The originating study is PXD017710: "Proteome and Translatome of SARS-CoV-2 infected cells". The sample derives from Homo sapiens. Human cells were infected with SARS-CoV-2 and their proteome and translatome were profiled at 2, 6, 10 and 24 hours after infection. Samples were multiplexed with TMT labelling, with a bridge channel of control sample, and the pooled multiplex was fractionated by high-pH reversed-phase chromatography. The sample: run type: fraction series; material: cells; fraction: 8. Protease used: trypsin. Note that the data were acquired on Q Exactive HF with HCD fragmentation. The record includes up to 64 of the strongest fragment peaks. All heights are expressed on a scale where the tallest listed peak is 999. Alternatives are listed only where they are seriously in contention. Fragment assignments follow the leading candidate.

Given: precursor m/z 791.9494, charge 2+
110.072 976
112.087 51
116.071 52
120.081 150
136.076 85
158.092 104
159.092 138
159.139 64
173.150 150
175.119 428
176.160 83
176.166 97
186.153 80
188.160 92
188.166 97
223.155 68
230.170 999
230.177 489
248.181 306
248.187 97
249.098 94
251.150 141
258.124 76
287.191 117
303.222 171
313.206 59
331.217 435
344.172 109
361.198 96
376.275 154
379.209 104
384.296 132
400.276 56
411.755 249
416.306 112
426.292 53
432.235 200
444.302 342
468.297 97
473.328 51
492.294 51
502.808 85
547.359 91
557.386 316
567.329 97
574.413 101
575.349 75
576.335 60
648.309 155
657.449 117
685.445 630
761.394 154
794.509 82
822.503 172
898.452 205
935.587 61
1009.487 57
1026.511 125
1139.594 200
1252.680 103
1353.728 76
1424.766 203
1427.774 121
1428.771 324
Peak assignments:
| m/z | ion |
|---|---|
| 175.12 | y1 +R |
| 361.20 | y2 +W |
| 432.24 | y3 +A |
| 648.31 | y5 +SE |
| 761.39 | y6 +L |
| 898.45 | y7 +H |
| 1026.51 | y8 +Q |
| 1139.59 | y9 +L |
| 1252.68 | y10 +I |
| 331.22 | b1 +(tmt)-T |
| 444.30 | b2 +I |
| 557.39 | b3 +L |
| 685.45 | b4 +Q |
| 822.50 | b5 +H |
| 411.76 | b5++ |
| 935.59 | b6 +L |
| 468.30 | b6++ |
| 576.34 | b8++ +SE |
| 158.09 | y1-NH3 |
| 344.17 | y2-NH3 |
| 1009.49 | y8-NH3 |
| 426.29 | b2-H2O |
| 502.81 | b7-H2O++ |
| 567.33 | b8-H2O++ |
| 303.22 | a1 |
| 416.31 | a2 |
| 657.45 | a4 |
| 794.51 | a5 |
| 223.16 | HL-CO internal |
| 251.15 | HL internal |
| 258.12 | AW internal |
| 379.21 | LQH internal |
| 492.29 | ILQH internal |
| 110.07 | H immonium |
| 112.09 | R-NH3 immonium |
| 159.09 | W immonium |
| 230.17 | whole tag |
Top hit: (tmt)-TILQHLSEAWR
ID confidence: very strong
Modified residues: a TMT 6/10/11-plex tag on the N-terminus
Elemental formula: C69[13C]4H116N19[15N]O19
Intensity explained: 69%
Backbone bonds with an ion: 9 of 10
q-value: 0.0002
Protein match: Pre-mRNA-processing-splicing factor 8 (PRPF8, Q6P2Q9)
Neutral mass: 1581.884 Da
Residues whose order the peaks leave open: S7-E8